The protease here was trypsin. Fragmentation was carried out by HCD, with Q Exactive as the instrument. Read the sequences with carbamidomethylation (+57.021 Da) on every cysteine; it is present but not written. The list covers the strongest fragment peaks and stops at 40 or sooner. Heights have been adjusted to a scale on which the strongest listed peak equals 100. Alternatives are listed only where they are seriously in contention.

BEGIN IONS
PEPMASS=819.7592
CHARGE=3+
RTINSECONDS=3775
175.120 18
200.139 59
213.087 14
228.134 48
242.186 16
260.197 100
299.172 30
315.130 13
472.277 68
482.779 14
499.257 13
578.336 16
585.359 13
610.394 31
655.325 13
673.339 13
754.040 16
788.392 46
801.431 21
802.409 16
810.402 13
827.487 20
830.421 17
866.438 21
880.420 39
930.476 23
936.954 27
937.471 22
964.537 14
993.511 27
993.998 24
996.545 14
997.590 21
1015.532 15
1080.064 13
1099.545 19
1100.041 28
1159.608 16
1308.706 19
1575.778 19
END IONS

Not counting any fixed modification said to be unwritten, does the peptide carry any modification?
No, none.

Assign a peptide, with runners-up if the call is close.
{"NLAEAVKDNDFIYHEIIPDIK": "99%"}

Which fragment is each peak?
- y2, 260.197
- y4, 472.277
- a2, 200.139
- b2, 228.134
- b15++, 880.420
- b3, 299.172
- b19++ isotope, 1100.041
- b16++, 936.954
- b17++, 993.511
- y15++, 930.476
- b9-H2O, 937.471
- y14++, 866.438
- y7, 827.487
- b19++, 1099.545
- y2-H2O, 242.186
- y17++, 1015.532
- y8++, 482.779
- y8, 964.537
- internal PD, 213.087
- b5, 499.257
- y18++, 1080.064
- y5, 585.359

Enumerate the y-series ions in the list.
y2, y4, y5, y7, y8, y14, y15, y17 and y18.

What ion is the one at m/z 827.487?
The signal at m/z 827.487 is annotated y7: the last 7 residues (EIIPDIK), charge 1+.

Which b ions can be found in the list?
b2, b3, b5, b15, b16, b17 and b19.